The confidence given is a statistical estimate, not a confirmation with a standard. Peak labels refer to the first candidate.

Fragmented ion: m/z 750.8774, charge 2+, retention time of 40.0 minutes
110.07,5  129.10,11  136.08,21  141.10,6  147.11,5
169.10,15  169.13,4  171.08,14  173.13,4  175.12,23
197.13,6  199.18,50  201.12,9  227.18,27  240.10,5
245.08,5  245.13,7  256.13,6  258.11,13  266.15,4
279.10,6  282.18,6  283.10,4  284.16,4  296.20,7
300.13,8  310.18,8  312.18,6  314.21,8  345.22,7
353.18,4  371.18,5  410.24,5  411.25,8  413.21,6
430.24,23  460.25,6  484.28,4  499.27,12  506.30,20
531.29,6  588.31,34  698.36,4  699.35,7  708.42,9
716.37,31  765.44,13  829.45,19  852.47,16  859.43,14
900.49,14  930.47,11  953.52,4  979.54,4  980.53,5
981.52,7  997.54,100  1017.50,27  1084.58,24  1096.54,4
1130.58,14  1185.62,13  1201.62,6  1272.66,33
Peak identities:
y10 1017.50
y1 175.12
y11 1130.58
y8 859.43
y9 930.47
b3 300.13
b8 699.35
y3 345.22
y12 1201.62
y4 460.25
b3-NH3 283.10
Candidate sequences:
  GNQALSAGNIDDAVR [99%]
Modified residues: none
Formula: C60H101N21O24
Calculated mass: 1499.7328 Da
Mass error: +4.9 ppm
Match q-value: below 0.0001
Precursor neutral mass: 1499.740 Da
Residues the ladder does not order: G1-Q3, N9-D11, A13-V14
Apparently also in the isolation window: LLSTSPALQGTPASR (2+, m/z 749.92): b2 227.18, b3 314.21, y4 430.24, y5 531.29, y6 588.31, y7 716.37, y8 829.45, y9 900.49, y10 997.54, y11 1084.58, y12 1185.62, y13 1272.66

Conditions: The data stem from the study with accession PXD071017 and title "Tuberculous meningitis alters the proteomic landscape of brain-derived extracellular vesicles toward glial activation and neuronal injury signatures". This sample is of Oryctolagus cuniculus origin. Sample details: material: brain-derived extracellular vesicles. Digestion was done with trypsin. Instrument for these spectra: Orbitrap Exploris 240.